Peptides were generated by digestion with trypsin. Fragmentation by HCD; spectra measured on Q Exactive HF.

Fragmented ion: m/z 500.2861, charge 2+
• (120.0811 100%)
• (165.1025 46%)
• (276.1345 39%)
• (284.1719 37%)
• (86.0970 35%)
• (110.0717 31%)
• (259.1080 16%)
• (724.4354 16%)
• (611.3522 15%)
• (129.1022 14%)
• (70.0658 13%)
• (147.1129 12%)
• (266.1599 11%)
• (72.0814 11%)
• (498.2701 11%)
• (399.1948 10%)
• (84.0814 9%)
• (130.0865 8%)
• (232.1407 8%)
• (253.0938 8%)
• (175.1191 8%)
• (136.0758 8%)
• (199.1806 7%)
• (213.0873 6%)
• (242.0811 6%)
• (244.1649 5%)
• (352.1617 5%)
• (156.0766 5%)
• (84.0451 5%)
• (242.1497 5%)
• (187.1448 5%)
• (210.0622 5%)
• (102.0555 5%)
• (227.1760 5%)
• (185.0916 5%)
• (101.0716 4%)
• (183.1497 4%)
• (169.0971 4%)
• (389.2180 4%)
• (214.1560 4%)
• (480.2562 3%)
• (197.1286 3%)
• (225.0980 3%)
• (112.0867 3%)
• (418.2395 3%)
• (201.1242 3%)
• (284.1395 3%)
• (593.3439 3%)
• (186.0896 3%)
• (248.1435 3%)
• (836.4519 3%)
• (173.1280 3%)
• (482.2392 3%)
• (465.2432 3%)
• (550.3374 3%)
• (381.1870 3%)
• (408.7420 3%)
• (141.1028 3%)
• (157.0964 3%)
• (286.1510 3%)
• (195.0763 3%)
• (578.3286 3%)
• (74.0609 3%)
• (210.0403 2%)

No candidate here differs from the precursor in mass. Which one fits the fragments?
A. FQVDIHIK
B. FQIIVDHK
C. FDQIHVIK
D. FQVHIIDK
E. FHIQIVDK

Which one? B, FQIIVDHK. Count of matched b and y ions: 3 for A, 8 for B, 1 for C, 3 for D and 1 for E.

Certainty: secure, 99%
Fragment assignments:
ion	m/z
y1	147.11
y2	284.17
y3	399.19
y4	498.27
y5	611.35
y6	724.44
b2	276.13
b3	389.22
y1-H2O	129.10
y1-NH3	130.09
y2-H2O	266.16
y3-H2O	381.19
y4-H2O	480.26
y5-H2O	593.34
y7-NH3++	418.24
b2-NH3	259.11
int II-CO	199.18
int QI-CO	214.16
int DH-CO	225.10
int II	227.18
int QI	242.15
int DH	253.09
int VDH	352.16
int IVDH	465.24
Imm-V	72.08
Imm-Q-NH3	84.05
Imm-K-NH3	84.08
Imm-L/I	86.10
Imm-Q	101.07
Imm-H	110.07
Imm-F	120.08